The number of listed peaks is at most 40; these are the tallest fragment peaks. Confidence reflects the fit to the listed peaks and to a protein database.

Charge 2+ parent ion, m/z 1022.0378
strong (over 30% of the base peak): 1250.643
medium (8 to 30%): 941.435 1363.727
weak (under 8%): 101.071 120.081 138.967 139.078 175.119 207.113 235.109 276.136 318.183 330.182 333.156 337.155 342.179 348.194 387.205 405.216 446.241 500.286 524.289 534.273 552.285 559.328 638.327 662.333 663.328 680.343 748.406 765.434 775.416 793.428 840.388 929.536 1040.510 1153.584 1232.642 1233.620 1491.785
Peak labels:
y1 175.119
y6 638.327
y8 840.388
y9 941.435
y10 1040.510
y11 1153.584
y12 1250.643
y13 1363.727
y14 1491.785
b2 235.109
b3 348.194
b4 405.216
b5 552.285
b6 680.343
b7 793.428
y12-H2O 1232.642
y12-NH3 1233.620
b3-H2O 330.182
b4-H2O 387.205
b5-H2O 534.273
b6-H2O 662.333
b7-H2O 775.416
a2 207.113
a5 524.289
a7 765.434
int(FQ) 276.136
int(FLG) 318.183
int(GFQ) 333.156
int(LGFQ) 446.241
imm(Q) 101.071
imm(F) 120.081
Possible identities:
1. SFLGFQIPIVTSDTFGSAR: 0.99
Mass error: +6.7 ppm | Organism: Nitratidesulfovibrio vulgaris | Precursor neutral mass: 2042.061 Da

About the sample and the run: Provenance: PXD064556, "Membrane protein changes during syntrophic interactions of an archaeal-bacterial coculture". The study covers Nitratidesulfovibrio vulgaris str. Hildenborough and Methanococcus maripaludis S2. enzyme=trypsin. Fragmentation was carried out by HCD, with Orbitrap Exploris 480 as the instrument.